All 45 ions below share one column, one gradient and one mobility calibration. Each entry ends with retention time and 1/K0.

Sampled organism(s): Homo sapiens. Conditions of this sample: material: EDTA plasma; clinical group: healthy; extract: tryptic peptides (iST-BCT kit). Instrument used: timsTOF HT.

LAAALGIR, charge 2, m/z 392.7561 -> 1/K0 0.744, RT 20.8 min
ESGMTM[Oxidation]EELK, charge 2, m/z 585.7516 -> 1/K0 0.885, RT 14.0 min
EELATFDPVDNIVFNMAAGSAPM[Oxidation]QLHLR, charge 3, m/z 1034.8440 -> 1/K0 1.107, RT 32.7 min
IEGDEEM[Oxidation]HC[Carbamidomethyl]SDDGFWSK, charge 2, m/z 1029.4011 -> 1/K0 1.138, RT 19.2 min
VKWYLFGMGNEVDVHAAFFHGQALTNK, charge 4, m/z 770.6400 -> 1/K0 0.975, RT 31.2 min
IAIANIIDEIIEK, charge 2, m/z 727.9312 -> 1/K0 0.993, RT 33.7 min
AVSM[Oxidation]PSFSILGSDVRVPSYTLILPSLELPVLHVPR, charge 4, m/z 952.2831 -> 1/K0 1.123, RT 33.4 min
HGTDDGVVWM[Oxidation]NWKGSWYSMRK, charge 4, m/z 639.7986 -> 1/K0 0.893, RT 25.2 min
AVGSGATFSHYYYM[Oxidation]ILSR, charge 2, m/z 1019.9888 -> 1/K0 1.264, RT 28.0 min
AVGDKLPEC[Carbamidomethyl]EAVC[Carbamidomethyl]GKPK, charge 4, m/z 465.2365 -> 1/K0 0.801, RT 15.3 min
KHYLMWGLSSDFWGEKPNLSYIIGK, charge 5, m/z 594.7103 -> 1/K0 0.893, RT 31.7 min
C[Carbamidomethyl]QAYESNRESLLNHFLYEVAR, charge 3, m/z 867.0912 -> 1/K0 1.013, RT 30.3 min
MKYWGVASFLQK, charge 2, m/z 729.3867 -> 1/K0 1.027, RT 28.7 min
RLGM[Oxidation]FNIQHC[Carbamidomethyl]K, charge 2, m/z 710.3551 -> 1/K0 0.976, RT 15.1 min
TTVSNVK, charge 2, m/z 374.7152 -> 1/K0 0.729, RT 8.1 min
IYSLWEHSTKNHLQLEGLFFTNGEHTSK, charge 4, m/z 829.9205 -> 1/K0 1.052, RT 28.4 min
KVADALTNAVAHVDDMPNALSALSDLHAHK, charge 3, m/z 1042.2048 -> 1/K0 1.134, RT 31.2 min
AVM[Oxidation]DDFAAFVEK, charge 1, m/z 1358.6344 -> 1/K0 1.260, RT 27.2 min
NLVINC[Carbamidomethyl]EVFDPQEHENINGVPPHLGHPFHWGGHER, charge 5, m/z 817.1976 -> 1/K0 1.025, RT 26.7 min
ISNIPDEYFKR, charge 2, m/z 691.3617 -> 1/K0 0.986, RT 21.3 min
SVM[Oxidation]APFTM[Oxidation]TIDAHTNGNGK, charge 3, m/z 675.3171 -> 1/K0 0.908, RT 20.7 min
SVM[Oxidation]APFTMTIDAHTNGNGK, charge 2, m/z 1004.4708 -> 1/K0 1.184, RT 24.2 min
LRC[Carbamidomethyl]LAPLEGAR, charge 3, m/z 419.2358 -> 1/K0 0.725, RT 19.2 min
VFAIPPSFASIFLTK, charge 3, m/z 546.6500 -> 1/K0 0.883, RT 33.6 min
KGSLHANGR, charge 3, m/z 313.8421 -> 1/K0 0.664, RT 2.5 min
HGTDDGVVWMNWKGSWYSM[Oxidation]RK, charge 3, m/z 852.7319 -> 1/K0 1.023, RT 25.9 min
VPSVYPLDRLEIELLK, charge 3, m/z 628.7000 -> 1/K0 0.886, RT 32.1 min
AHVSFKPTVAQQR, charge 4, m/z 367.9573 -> 1/K0 0.714, RT 13.9 min
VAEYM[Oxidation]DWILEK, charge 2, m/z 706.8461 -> 1/K0 1.007, RT 27.3 min
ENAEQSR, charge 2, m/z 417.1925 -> 1/K0 0.741, RT 0.2 min
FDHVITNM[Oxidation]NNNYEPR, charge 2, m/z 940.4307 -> 1/K0 1.067, RT 17.0 min
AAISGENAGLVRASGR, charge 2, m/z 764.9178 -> 1/K0 1.062, RT 15.9 min
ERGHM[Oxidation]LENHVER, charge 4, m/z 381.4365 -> 1/K0 0.727, RT 7.8 min
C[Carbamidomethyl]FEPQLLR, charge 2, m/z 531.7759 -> 1/K0 0.871, RT 24.3 min
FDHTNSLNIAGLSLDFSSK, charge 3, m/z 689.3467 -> 1/K0 0.877, RT 31.3 min
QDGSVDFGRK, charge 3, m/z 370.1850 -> 1/K0 0.698, RT 11.8 min
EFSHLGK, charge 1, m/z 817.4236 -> 1/K0 1.160, RT 11.5 min
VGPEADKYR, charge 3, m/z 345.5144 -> 1/K0 0.693, RT 10.3 min
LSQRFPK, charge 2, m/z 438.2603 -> 1/K0 0.836, RT 11.8 min
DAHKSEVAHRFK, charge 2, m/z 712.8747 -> 1/K0 1.013, RT 7.5 min
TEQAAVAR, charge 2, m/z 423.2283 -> 1/K0 0.772, RT 8.2 min
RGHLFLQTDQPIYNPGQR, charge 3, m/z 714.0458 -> 1/K0 0.849, RT 22.1 min
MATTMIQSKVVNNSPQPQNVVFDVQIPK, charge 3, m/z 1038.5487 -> 1/K0 1.061, RT 29.7 min
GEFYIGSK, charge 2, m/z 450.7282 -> 1/K0 0.819, RT 19.2 min
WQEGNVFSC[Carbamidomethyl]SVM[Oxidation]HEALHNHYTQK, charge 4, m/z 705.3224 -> 1/K0 0.927, RT 20.6 min